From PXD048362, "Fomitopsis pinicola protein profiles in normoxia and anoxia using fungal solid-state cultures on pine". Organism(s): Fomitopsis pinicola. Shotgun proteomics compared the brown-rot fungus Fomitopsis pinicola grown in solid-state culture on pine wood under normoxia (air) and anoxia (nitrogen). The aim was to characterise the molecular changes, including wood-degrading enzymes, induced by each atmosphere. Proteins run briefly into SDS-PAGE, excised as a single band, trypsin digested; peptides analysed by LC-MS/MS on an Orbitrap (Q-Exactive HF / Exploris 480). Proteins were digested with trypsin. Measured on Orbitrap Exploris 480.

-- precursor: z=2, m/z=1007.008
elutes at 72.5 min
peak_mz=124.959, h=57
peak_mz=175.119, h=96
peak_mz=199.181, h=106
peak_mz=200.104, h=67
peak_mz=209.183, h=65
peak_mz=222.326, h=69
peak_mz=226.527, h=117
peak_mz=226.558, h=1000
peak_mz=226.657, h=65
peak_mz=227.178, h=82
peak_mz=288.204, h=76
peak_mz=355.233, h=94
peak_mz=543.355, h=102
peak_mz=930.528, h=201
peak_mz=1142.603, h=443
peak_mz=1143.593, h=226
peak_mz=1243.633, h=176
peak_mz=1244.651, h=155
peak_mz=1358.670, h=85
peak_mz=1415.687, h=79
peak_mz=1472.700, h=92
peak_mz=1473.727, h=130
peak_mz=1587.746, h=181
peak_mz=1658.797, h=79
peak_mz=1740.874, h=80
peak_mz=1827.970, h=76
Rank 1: LLQADGGDTPDGGC[Carbamidomethyl]LGVVLR (confidence 99%)
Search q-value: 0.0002
Protein: Endoplasmic reticulum Ca-transporting P-type ATPase (FOMPIDRAFT_162650, S8E5Z6)
Residues: 346-365
Observed mass: 2012.001 Da
Order not shown by the fragments: P10-D11, G12-L15, G16-V18
Fragment matches: 175.119 = y1, 199.181 = a2, 200.104 = internal QA, 227.178 = b2, 288.204 = y2, 355.233 = b3, 543.355 = y5, 930.528 = y9, 1142.603 = y11, 1243.633 = y12, 1358.670 = y13, 1415.687 = y14, 1472.700 = y15, 1587.746 = y16, 1658.797 = y17